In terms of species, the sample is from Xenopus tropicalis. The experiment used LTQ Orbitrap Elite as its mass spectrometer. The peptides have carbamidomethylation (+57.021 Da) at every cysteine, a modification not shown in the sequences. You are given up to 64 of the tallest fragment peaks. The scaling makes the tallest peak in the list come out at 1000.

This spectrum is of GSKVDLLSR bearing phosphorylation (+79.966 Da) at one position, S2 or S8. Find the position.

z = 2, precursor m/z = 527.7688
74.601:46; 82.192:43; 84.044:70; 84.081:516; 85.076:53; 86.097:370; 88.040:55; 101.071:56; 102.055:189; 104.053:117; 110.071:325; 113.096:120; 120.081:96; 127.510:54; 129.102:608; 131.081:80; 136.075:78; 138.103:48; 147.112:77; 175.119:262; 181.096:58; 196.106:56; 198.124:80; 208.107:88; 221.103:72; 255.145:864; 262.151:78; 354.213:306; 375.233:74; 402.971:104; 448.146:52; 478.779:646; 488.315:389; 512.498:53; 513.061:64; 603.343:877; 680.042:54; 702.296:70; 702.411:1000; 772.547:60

The ion evidence from y4 at 488.315, y5 at 603.343 and y6 at 702.411 matches a modified S2 and not a modification on S8. Position of the modification: S2. Written out: GS[Phospho]KVDLLSR.

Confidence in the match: confident, 99%
Ion assignments: y6 702.411; y5 603.343; b3-H3PO4 255.145; prec-H3PO4^2+ 478.779; imm K-NH3 84.081; y4 488.315; imm L/I 86.097; b4-H3PO4 354.213; y1 175.119; y2 262.151; y3 375.233; imm D 88.040